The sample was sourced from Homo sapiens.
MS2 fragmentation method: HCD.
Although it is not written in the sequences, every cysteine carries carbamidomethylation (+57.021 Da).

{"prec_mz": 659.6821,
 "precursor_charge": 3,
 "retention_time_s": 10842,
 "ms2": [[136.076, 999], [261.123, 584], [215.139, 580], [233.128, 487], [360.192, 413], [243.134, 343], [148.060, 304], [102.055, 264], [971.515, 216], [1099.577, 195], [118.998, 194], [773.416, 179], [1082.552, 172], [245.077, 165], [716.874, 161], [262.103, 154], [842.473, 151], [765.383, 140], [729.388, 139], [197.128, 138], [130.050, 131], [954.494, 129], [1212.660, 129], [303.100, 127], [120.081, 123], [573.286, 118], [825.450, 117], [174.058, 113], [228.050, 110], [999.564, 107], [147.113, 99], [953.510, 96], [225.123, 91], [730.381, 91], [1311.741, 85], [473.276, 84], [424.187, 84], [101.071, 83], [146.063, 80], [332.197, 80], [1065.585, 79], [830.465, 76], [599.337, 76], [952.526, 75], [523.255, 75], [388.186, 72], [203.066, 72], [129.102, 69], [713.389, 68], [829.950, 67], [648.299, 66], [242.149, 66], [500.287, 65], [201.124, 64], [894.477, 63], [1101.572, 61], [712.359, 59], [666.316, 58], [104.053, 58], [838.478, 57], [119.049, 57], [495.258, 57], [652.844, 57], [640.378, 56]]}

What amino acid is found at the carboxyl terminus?
E = glutamate.

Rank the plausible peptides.
EIYPYVIQELRPTLNE [0.99]

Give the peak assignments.
101.071 [Q immonium], 102.055 [a1], 130.050 [y1-H2O], 136.076 [Y immonium], 148.060 [y1], 215.139 [a2], 225.123 [b2-H2O], 233.128 [internal YP-CO], 242.149 [internal IQ], 243.134 [b2], 245.077 [y2-NH3], 261.123 [internal YP], 262.103 [y2], 360.192 [internal PYV], 388.186 [b3-H2O], 424.187 [internal YPY], 473.276 [internal PYVI], 523.255 [internal YPYV], 573.286 [y5], 648.299 [b5-H2O], 666.316 [b5], 712.359 [y6-NH3], 729.388 [y6], 730.381 [internal PYVIQE], 765.383 [b6], 825.450 [y7-NH3], 842.473 [y7], 953.510 [y8-H2O], 954.494 [y8-NH3], 971.515 [y8], 1082.552 [y9-NH3], 1099.577 [y9], 1212.660 [y10], 1311.741 [y11]